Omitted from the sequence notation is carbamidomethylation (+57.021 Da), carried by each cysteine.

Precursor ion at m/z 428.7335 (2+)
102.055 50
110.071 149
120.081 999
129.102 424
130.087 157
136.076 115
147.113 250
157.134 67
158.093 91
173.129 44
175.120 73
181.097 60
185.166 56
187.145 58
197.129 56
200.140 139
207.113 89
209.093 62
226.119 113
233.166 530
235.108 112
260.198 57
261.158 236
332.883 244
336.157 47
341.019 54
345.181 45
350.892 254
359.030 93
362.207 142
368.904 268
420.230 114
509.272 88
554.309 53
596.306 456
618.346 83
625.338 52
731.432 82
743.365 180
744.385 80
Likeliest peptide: LFSFTNK, probability 0.99
PTMs: none
Elemental formula: C41H61N9O11
Backbone bonds with an ion: 6 of 6
Neutral mass: 855.452 Da
Order not shown by the fragments: none
Fragment ions:
120.081 immonium F
129.102 y1-H2O
130.087 y1-NH3
147.113 y1
207.113 internal-FS-CO
233.166 a2
235.108 internal-FS
261.158 b2
336.157 internal-SFT
345.181 y3-NH3
362.207 y3
509.272 y4
596.306 b5
743.365 y6

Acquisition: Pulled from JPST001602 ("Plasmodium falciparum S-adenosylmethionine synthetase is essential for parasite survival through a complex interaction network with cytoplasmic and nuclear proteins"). Sample details: organism: Plasmodium falciparum; strain: NF54; extract: streptavidin pull-down of biotinylated proteins; method: nanoLC-MS/MS Orbitrap Exploris 480 DDA positive mode. Proteins were cut into peptides with trypsin. Fragmentation mode: HCD.